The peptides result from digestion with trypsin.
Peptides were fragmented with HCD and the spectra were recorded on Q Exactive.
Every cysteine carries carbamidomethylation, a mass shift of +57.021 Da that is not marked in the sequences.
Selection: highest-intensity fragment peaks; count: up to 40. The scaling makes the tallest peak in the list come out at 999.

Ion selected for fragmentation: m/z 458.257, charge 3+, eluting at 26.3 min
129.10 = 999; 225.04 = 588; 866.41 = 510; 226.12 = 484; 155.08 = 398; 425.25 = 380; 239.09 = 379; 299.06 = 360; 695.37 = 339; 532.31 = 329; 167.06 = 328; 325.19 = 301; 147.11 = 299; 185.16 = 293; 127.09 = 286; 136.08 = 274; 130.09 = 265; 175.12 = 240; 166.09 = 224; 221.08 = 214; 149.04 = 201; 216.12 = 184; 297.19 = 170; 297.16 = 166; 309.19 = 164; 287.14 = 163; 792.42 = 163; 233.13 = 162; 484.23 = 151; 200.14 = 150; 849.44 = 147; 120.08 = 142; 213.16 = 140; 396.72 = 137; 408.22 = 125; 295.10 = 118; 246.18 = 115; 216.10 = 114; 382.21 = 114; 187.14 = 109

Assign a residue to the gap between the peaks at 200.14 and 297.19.
The two peaks differ by 97.05; this matches proline (P), residue mass 97.05.

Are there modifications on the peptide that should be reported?
The answer is no.

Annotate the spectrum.
ion	m/z
y(1)-H2O	129.10
y(1)-NH3	130.09
imm Y	136.08
y(1)	147.11
b(2)	200.14
int. APG	226.12
y(2)	246.18
int. SQA	287.14
int. APGA	297.16
b(3)	297.19
int. PGAV	325.19
int. PGAVG	382.21
y(7)^2+	396.72
b(5)-NH3	408.22
b(5)	425.25
y(5)	532.31
y(6)	695.37
y(7)	792.42
y(8)	849.44

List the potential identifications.
1) KAPGAVGPYSQAVK [confident, 99%]

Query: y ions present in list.
y1, y2, y5, y6, y7 and y8.